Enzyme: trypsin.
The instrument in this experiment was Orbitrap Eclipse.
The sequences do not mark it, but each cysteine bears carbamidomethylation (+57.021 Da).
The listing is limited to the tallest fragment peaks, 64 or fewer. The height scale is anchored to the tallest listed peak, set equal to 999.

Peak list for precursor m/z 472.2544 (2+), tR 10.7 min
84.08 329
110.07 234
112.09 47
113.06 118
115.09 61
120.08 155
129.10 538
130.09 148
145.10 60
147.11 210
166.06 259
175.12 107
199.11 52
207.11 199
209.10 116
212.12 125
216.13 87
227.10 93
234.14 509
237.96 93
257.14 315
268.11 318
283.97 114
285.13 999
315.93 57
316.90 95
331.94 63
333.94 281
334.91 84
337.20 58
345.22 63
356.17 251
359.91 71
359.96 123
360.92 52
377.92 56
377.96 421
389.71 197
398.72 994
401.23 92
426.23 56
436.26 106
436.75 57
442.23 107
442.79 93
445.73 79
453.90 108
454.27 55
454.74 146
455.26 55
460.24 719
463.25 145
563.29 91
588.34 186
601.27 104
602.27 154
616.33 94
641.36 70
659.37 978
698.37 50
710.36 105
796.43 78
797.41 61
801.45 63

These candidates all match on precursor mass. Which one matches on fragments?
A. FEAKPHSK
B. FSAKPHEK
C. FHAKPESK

C, peptide FHAKPESK.

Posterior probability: 99%
Annotation:
mz,ion
147.11,y1
234.14,y2
460.24,y4
588.34,y5
659.37,y6
796.43,y7
398.72,y7²⁺
285.13,b2
356.17,b3
710.36,b6
129.10,y1-H2O
130.09,y1-NH3
216.13,y2-H2O
442.23,y4-H2O
641.36,y6-H2O
389.71,y7-H2O²⁺
257.14,a2
463.25,prec-H2O²⁺
199.11,internal PE-CO
209.10,internal HA
227.10,internal PE
337.20,internal HAK
426.23,internal AKPE
84.08,Imm-K-NH3
110.07,Imm-H
120.08,Imm-F